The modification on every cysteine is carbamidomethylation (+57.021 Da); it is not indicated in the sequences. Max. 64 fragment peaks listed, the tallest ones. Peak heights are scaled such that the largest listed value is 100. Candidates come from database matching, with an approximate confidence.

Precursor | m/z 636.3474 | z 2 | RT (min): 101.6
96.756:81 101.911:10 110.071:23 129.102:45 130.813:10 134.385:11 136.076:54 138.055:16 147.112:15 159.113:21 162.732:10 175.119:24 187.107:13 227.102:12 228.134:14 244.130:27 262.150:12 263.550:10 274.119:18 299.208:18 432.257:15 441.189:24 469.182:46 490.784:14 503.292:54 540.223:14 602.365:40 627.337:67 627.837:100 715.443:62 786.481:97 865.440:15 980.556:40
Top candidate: QYGHALVAGISR
Estimated confidence: 99%
Monoisotopic mass: 1270.6782 Da
Error: +1.6 ppm
Source protein: 60S ribosomal protein L27 (TRIADDRAFT_63098, B3RQZ4)
Neutral mass: 1270.680 Da
Order not shown by the fragments: Q1-Y2, G3-H4, G9-I10
Annotated peaks:
110.071,immonium H
136.076,immonium Y
175.119,y1
228.134,int VAG
262.150,y2
274.119,b2-H2O
432.257,y4
469.182,b4-NH3
490.784,y10++
503.292,y5
540.223,b5-NH3
602.365,y6
627.337,prec-H2O++
627.837,prec-NH3++
715.443,y7
786.481,y8
980.556,y10

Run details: The sample originates from Trichoplax sp. H2. Sample conditions: material: whole animals. Protein digestion was performed with trypsin. These are HCD spectra acquired on Q Exactive.